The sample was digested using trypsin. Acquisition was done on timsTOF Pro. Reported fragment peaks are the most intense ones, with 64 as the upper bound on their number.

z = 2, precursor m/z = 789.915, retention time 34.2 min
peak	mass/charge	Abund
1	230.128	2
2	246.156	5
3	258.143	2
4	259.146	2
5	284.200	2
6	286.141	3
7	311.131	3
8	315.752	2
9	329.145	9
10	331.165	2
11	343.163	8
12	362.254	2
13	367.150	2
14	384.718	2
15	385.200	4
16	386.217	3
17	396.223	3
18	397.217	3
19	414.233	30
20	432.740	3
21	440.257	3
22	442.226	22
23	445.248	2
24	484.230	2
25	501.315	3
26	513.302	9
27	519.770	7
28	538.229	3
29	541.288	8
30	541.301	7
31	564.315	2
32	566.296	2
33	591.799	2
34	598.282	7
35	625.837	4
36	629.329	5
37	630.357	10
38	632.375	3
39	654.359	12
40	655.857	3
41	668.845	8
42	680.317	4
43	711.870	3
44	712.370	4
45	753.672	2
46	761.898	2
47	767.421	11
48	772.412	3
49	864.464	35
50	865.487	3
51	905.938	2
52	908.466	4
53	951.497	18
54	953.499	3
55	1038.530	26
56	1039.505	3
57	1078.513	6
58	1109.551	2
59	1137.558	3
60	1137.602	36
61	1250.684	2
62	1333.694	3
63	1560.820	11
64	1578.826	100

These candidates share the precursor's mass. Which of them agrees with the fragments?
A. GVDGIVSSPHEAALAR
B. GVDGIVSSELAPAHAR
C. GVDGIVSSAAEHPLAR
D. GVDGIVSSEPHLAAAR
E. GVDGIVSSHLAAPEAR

Candidate A. b and y ions matched: 19 for A, 15 for B, 15 for C, 17 for D and 15 for E.

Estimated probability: 0.99
Assigned peaks: 1578.826 -> precursor, 1137.602 -> y11, 864.464 -> y8, 414.233 -> a5, 1038.530 -> y10, 442.226 -> b5, 951.497 -> y9, 654.359 -> y13++, 767.421 -> y7, 630.357 -> y6, 513.302 -> a6, 329.145 -> b4, 541.301 -> b6, 519.770 -> y10++, 1078.513 -> b11, 246.156 -> y2, 625.837 -> y12++, 712.370 -> y14++ iso1, 311.131 -> b4-H2O, 432.740 -> y8++, 711.870 -> y14++, 1333.694 -> b14, 286.141 -> DGI internal, 501.315 -> y5, 1250.684 -> y12